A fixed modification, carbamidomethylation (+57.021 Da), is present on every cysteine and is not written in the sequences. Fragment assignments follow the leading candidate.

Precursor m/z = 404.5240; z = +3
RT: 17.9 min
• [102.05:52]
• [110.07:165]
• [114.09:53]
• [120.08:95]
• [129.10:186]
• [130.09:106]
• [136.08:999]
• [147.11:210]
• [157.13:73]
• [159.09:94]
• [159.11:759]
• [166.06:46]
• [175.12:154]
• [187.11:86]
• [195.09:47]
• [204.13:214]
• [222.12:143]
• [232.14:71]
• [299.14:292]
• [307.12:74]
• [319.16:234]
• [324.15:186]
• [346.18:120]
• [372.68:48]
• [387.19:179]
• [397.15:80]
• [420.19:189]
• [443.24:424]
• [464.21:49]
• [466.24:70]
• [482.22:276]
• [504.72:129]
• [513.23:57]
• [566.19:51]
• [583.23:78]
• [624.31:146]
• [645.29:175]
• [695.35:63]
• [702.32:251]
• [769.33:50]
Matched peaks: {"a2": 159.11, "y4": 443.24, "y7": 702.32, "y8++": 420.19, "int. WH": 324.15, "y6": 645.29, "imm. H": 110.07, "y1": 175.12, "y4++": 222.12, "y9-NH3++": 504.72, "y3": 346.18, "imm. W": 159.09, "b2": 187.11, "int. HGSD": 397.15, "y2": 232.14, "y9++": 513.23, "b7": 769.33, "int. HG": 195.09}
Candidates:
- SVWHGSDPNGR (confidence 99%)
PTMs: none
Elemental formula: C51H74N18O17
Mass error: +1.8 ppm
Protein: Collagen alpha-1(XVIII) chain (COL18A1, P39060)
Residues: 1689-1699
Protein's organism: Homo sapiens
Measured neutral mass: 1210.550 Da

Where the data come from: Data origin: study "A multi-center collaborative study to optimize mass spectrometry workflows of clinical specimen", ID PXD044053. Biological source: Homo sapiens. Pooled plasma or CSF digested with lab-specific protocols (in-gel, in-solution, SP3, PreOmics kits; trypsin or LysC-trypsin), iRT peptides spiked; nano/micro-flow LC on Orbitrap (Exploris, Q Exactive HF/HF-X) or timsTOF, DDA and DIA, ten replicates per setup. The protease used was trypsin. Fragmentation was carried out by HCD.